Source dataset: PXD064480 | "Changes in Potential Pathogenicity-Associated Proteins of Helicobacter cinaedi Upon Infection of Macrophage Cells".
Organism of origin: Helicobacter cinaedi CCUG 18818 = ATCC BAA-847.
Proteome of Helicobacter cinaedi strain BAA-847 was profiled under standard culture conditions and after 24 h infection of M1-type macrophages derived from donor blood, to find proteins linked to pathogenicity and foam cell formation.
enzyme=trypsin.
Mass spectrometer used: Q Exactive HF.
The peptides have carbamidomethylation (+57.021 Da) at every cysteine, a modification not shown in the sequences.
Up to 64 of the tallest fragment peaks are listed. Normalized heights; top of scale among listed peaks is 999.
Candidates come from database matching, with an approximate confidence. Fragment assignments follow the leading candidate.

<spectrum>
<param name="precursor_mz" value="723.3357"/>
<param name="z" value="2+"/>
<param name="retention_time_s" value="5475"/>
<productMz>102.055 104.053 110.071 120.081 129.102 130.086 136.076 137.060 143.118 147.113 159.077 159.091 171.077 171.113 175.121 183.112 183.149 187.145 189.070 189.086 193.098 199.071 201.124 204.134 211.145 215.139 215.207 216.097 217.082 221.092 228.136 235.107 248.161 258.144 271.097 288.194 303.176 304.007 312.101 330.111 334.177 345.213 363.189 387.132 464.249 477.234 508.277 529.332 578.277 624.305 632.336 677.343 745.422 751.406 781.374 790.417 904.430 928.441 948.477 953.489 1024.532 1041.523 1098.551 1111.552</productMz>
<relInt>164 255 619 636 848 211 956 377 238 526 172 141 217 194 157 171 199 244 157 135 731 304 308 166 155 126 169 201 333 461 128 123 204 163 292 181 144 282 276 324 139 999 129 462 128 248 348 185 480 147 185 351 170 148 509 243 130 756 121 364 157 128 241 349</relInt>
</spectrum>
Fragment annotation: 147.113 y1, 248.161 y2, 345.213 y3, 508.277 y4, 781.374 y7, 928.441 y8, 1041.523 y9, 1098.551 y10, 217.082 b2, 129.102 y1-H2O, 130.086 y1-NH3, 199.071 b2-H2O, 330.111 b3-H2O, 387.132 b4-H2O, 102.055 a1, 189.086 a2, 104.053 M immonium, 120.081 F immonium, 136.076 Y immonium
Likeliest peptide: ESMGIFGTDYPTK
Estimated probability: 99%
Alternative assignments: -
Chemical formula: C64H96N14O22S | Calculated mass: 1444.6544 Da | Precursor mass error: +1.7 ppm | Explained intensity: 44% | Protein: UDP-glucose 4-epimerase (galE, A0AAI8MNU2) | Neutral mass: 1444.657 Da | Order not fixed by the main ion series: E1-S2, G7-D9